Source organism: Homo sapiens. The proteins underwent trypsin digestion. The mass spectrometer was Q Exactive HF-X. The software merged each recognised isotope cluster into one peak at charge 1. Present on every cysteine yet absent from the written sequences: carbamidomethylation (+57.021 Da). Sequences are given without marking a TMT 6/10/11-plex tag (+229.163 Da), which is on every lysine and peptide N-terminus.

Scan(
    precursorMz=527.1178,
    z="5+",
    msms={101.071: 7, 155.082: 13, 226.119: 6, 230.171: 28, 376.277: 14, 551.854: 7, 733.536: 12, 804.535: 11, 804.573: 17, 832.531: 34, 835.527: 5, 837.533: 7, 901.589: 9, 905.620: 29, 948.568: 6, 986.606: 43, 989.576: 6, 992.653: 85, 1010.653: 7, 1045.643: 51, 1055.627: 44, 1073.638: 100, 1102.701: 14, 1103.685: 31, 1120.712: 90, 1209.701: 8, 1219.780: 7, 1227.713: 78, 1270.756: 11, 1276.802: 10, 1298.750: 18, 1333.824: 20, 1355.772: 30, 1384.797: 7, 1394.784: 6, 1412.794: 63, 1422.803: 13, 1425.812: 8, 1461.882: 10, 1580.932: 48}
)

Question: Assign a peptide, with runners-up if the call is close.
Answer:
  KTGSPGSPGAGGVQSTAKK (secure, 99%)

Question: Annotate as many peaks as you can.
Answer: Imm-Q 101.071, internal PG 155.082, internal PGA 226.119, tag ion 230.171, y1 376.277, y6-H2O²⁺ 551.854, y2 733.536, a4 804.535, y3 804.573, b4 832.531, y4 905.620, b6 986.606, y5 992.653, a7 1045.643, b7-H2O 1055.627, b7 1073.638, y6-H2O 1102.701, y6-NH3 1103.685, y6 1120.712, b9-H2O 1209.701, y7 1219.780, b9 1227.713, a10 1270.756, y8 1276.802, b10 1298.750, y9 1333.824, b11 1355.772, a12 1384.797, b12-H2O 1394.784, b12 1412.794, y11 1461.882

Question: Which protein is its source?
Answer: Cytoplasmic dynein 1 light intermediate chain 2 (DYNC1LI2, O43237), residues 440 to 458.

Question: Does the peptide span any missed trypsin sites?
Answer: Missed sites: 2, after K1 and K18.

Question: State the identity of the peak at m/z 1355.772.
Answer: The ion observed at m/z 1355.772 is b11. It represents the first 11 residues (KTGSPGSPGAG), charge 1+.